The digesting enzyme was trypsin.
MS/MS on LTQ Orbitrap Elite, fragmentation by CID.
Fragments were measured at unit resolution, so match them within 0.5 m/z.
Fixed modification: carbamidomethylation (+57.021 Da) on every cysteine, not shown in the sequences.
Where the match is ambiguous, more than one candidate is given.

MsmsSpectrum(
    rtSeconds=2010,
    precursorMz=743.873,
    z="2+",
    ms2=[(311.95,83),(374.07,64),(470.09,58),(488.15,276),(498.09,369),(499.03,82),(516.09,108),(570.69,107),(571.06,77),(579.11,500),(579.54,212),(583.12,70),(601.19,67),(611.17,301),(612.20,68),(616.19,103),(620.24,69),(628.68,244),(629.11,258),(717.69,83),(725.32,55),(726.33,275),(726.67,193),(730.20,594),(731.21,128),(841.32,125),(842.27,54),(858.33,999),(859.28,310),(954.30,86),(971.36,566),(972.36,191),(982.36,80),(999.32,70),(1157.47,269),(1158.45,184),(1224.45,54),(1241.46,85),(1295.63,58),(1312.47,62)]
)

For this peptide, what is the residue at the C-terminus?
Arginine (R).

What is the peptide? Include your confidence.
1) ETVWIQNQNQAR: very high, 99%

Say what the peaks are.
311.95: b3-H2O; 374.07: y3; 470.09: y4-H2O; 488.15: y4; 498.09: b4-H2O; 499.03: b4-H2O iso1; 516.09: b4; 579.11: y9(2+); 601.19: a5; 611.17: b5-H2O; 616.19: y5; 628.68: y10(2+); 730.20: y6; 731.21: y6 iso1; 841.32: y7-NH3; 842.27: y7-NH3 iso1; 858.33: y7; 859.28: y7 iso1; 954.30: y8-NH3; 971.36: y8; 972.36: y8 iso1; 982.36: b8-NH3; 999.32: b8; 1157.47: y9; 1158.45: y9 iso1; 1224.45: b10-NH3; 1241.46: b10; 1295.63: b11-NH3; 1312.47: b11